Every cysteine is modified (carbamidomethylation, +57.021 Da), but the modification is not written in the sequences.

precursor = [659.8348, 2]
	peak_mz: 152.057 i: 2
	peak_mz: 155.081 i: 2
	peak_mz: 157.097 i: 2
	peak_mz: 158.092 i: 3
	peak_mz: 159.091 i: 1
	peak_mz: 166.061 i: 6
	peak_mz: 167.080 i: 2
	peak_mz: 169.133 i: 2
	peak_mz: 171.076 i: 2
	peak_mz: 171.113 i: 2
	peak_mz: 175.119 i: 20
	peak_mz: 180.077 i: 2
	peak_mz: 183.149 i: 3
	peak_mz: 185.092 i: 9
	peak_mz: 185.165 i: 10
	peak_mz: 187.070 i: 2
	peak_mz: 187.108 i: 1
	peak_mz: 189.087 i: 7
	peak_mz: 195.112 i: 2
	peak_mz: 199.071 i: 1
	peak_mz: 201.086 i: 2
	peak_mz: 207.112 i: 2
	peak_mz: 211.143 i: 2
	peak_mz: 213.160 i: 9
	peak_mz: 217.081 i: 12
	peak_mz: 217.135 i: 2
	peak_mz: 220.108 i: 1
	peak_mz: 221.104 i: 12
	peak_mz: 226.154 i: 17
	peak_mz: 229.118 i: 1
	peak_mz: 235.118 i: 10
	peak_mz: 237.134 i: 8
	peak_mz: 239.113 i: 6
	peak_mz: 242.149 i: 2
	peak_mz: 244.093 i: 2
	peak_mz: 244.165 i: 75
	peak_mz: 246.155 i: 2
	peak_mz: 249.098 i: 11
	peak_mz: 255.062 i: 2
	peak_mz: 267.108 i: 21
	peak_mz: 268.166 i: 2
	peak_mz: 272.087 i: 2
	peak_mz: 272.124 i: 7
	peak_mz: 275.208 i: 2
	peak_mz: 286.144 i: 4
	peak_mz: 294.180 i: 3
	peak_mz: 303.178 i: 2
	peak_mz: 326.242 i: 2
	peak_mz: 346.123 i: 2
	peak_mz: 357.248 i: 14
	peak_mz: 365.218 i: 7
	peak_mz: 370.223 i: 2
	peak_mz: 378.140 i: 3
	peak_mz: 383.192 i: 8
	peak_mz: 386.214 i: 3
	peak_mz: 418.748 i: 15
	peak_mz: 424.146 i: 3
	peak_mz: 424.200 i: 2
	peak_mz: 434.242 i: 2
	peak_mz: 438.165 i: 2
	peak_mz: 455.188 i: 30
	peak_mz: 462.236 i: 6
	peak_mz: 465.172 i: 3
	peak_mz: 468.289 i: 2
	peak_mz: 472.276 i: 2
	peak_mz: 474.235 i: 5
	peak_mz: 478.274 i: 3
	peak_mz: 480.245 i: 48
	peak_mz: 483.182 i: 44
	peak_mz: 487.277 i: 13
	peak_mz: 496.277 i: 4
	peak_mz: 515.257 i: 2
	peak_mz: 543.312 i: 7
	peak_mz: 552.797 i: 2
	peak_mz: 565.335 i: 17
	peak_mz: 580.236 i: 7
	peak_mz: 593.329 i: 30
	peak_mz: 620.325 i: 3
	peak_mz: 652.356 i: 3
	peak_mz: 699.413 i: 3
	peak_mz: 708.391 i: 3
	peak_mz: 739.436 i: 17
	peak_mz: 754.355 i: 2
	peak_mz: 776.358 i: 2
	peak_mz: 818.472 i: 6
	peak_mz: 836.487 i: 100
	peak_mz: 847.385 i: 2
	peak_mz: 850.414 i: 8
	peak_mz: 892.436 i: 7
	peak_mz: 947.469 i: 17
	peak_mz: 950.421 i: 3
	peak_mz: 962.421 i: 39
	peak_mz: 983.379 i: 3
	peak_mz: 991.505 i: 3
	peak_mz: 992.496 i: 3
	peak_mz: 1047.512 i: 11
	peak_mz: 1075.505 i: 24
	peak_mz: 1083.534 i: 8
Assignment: SEEHPPVADLPK (99%)
Modified residues: none
Chemical formula: C58H91N15O20
Calculated monoisotopic mass: 1317.6565 Da
Cleavages seen: 8 of 11
Neutral mass: 1317.655 Da
Residues the ladder does not order: S1-E2, P6-V7, P11-K12
What each peak is:
internal VA: 171.113
internal LP-CO: 183.149
internal AD: 187.070
a2: 189.087
internal PP: 195.112
b2-H2O: 199.071
internal LP: 211.143
b2: 217.081
y2-H2O: 226.154
internal DL: 229.118
internal HP: 235.118
internal EH-CO: 239.113
y2: 244.165
internal EH-H2O: 249.098
internal EH: 267.108
internal PVA: 268.166
internal PPV: 294.180
b3: 346.123
y3: 357.248
internal PPVA: 365.218
y7++: 370.223
internal PVAD: 383.192
y8++: 418.748
b8++: 424.200
a4: 455.188
b4-H2O: 465.172
y4: 472.276
y9-H2O++: 478.274
internal PPVAD: 480.245
b4: 483.182
y9++: 487.277
internal PVADL: 496.277
y5: 543.312
b5: 580.236
internal PPVADL: 593.329
y7: 739.436
b7: 776.358
y8-H2O: 818.472
y8: 836.487
b8: 847.385
b9: 962.421
a10: 1047.512
b10: 1075.505

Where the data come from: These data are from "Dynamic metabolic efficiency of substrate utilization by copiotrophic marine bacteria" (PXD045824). Species listed for the study: Alteromonas macleodii and Ruegeria pomeroyi DSS-3. Sample conditions: strain: DSS-3; material: cells; medium: acetate. The sample was digested using trypsin. Run on Orbitrap Fusion.